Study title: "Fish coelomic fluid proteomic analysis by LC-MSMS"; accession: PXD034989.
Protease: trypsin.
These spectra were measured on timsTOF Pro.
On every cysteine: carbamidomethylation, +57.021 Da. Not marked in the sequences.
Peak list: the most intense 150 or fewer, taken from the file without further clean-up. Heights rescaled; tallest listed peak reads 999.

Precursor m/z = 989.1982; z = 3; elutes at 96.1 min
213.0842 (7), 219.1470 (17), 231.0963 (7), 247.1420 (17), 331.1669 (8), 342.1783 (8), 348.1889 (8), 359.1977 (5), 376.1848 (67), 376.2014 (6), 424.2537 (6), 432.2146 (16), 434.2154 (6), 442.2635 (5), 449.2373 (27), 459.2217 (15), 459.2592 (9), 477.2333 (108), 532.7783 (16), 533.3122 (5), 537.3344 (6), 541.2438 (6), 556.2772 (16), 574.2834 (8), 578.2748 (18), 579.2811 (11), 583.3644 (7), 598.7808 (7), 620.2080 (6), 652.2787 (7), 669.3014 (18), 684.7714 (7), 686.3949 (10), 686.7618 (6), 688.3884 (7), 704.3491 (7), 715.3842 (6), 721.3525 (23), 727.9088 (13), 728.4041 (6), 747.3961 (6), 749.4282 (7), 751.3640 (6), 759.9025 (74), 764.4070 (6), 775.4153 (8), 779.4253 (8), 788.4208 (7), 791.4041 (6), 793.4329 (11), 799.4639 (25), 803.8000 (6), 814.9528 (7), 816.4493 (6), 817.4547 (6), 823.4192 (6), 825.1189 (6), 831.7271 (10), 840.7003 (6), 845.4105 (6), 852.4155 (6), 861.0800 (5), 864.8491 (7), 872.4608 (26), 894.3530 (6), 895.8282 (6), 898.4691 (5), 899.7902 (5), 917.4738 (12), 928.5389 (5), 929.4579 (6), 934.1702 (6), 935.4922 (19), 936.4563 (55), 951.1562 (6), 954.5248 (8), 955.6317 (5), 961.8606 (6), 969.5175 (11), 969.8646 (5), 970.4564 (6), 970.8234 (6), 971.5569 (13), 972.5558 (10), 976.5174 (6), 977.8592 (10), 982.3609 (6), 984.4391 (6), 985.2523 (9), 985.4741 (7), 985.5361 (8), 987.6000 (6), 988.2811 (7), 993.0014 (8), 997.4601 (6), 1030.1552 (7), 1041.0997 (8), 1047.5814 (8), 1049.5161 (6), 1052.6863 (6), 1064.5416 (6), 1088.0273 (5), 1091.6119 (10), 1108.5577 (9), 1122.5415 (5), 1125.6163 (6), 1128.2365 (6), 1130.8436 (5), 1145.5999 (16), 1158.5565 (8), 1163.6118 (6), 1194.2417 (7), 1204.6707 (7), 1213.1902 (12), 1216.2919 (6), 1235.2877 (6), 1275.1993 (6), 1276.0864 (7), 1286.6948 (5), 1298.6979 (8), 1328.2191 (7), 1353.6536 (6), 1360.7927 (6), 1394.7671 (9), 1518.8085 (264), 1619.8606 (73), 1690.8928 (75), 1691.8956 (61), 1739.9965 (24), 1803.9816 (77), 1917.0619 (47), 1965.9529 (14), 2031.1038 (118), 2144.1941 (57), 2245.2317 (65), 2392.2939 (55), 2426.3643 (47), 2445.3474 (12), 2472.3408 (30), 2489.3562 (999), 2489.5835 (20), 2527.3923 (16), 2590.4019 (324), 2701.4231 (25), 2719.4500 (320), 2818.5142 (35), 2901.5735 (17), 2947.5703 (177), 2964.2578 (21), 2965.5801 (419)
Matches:
#1 FVETPFTLNLIATPPFIKPGLPYSM[+15.9949]R - 99%
PTMs: oxidation on M25
Molecular formula: C142H217N31O36S
Precursor mass error: -3.2 ppm
Bond coverage: 16 of 25
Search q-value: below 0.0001
Fragment matches:
y(22) 2489.3562
precursor 2965.5801
y(23) 2590.4019
y(24) 2719.4500
y(13) 1518.8085
y(18) 2031.1038
b(4) 477.2333
y(16) 1803.9816
y(15) 1690.8928
y(13)^2 759.9025
y(14) 1619.8606
b(3) 376.1848
y(20) 2245.2317
y(15) isotope 1691.8956
y(19) 2144.1941
y(8) 936.4563
y(21) 2392.2939
y(17) 1917.0619
y(25) 2818.5142
y(22)-17 2472.3408
a(4) 449.2373
y(8)-64 872.4608
y(24)-18 2701.4231
b(6) 721.3525
b(8) 935.4922
y(5) 669.3014
a(2) 219.1470
b(2) 247.1420
y(9)^2 532.7783
b(5)-18 556.2772
b(4)-18 459.2217
y(13)-64^2 727.9088
b(8)-18 917.4738
int(PFTL) 459.2592
int(PPF) 342.1783
b(5) 574.2834
a(3) 348.1889
y(5)-17 652.2787
int(ET) 231.0963
int(ET-18) 213.0842
y(9) 1064.5416
b(9) 1049.5161
y(13)-64^2 isotope 728.4041
int(TLNL) 442.2635
y(23)-18^2 1286.6948